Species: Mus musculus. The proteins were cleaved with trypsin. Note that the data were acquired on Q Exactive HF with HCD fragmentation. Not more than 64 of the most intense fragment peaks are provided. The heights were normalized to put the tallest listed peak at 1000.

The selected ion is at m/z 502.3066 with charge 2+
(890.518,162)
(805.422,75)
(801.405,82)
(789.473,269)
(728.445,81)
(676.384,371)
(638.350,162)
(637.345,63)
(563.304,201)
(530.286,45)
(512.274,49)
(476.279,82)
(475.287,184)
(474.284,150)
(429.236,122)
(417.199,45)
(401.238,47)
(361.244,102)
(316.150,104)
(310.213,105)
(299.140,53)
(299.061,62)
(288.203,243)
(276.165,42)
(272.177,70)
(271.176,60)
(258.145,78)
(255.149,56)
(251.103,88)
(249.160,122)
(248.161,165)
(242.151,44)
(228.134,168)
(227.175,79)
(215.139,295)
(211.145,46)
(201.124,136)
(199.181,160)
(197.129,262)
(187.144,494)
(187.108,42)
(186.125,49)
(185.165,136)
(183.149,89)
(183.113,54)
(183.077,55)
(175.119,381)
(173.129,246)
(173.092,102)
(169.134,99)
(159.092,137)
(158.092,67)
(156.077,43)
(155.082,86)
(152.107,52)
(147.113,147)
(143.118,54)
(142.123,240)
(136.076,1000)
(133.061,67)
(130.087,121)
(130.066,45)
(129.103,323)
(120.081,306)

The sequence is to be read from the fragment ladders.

Charge 2+ and m/z 502.3066 put the neutral mass of the precursor at 1002.599 Da.

Stepping through the y ions from the C-terminus, beginning from water plus a proton (19.018):
y1 147.113: +128.095 = K
y2 248.161: +101.048 = T
y3 361.244: +113.083 = L/I
y5 563.304: +202.060 = possibly A + M, or C + V, or D + S (order not shown)
y6 676.384: +113.080 = L/I
y7 789.473: +113.089 = L/I
y8 890.518: +101.045 = T
Remainder from the last y ion to MH+: 113.09 = L/I

Putting the steps together: LTLL[gap 202.060]LTK. This is not a full sequence. Mass does not tell L from I, so L stands for either.

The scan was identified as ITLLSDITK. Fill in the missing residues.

- SD: calculated 202.059, observed 202.060
The whole peptide comes to 1002.596 Da, against 1002.599 measured.

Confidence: secure
Explained peaks: [(147.113, "y1 +K"), (248.161, "y2 +T"), (361.244, "y3 +I"), (563.304, "y5 +SD"), (676.384, "y6 +L"), (789.473, "y7 +L"), (890.518, "y8 +T"), (215.139, "b2 +IT"), (129.103, "y1-H2O"), (130.087, "y1-NH3"), (197.129, "b2-H2O"), (310.213, "b3-H2O"), (187.144, "a2"), (316.150, "internal LSD"), (417.199, "internal SDIT"), (429.236, "internal LLSD")]